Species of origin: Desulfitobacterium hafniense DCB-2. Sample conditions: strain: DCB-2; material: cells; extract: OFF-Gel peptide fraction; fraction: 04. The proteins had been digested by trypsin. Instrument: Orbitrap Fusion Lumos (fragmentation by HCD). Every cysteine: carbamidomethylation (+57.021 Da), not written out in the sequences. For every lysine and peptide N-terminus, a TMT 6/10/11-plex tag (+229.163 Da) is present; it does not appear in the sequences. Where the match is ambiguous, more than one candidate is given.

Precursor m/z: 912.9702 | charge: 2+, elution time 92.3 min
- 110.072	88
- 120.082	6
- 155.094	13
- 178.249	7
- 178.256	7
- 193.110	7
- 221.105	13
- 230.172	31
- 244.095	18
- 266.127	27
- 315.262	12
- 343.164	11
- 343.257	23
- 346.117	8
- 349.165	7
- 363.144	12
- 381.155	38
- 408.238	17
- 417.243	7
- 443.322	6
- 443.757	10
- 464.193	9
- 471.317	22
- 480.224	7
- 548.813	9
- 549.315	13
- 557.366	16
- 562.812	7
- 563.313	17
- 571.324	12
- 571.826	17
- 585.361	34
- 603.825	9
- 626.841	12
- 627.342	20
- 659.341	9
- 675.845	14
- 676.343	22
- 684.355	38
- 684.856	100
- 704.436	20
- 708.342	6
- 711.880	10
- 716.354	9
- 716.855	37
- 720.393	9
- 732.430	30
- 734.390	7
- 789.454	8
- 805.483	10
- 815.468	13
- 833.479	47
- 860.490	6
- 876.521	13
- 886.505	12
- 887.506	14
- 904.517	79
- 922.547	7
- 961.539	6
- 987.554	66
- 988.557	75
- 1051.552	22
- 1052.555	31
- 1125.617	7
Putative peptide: LQNFTAM(ox)HQDVLY (firm)
Calculated monoisotopic mass: 1823.9079 Da; Mass error: +9.8 ppm; Share of listed intensity explained: 53%; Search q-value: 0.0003; Protein match: 2-succinyl-5-enolpyruvyl-6-hydroxy-3-cyclohexene-1-carboxylate synthase (menD, B8FTY8); Position in protein: 287-299; Organism: Desulfitobacterium hafniense
Ions assigned: 110.07 (Imm-H) | 904.52 (b6) | 988.56 (b7-CH4SO iso1) | 987.55 (b7-CH4SO) | 833.48 (b5) | 381.16 (internal HQD) | 585.36 (b3) | 230.17 (tag ion) | 732.43 (b4) | 343.26 (b1) | 471.32 (b2) | 1051.55 (b7) | 704.44 (a4) | 557.37 (a3) | 815.47 (b5-H2O) | 876.52 (a6) | 315.26 (a1) | 886.51 (b6-H2O) | 343.16 (internal QDV) | 805.48 (a5) | 716.35 (b10²⁺) | 480.22 (internal HQDV) | 120.08 (Imm-F) | 443.32 (a2)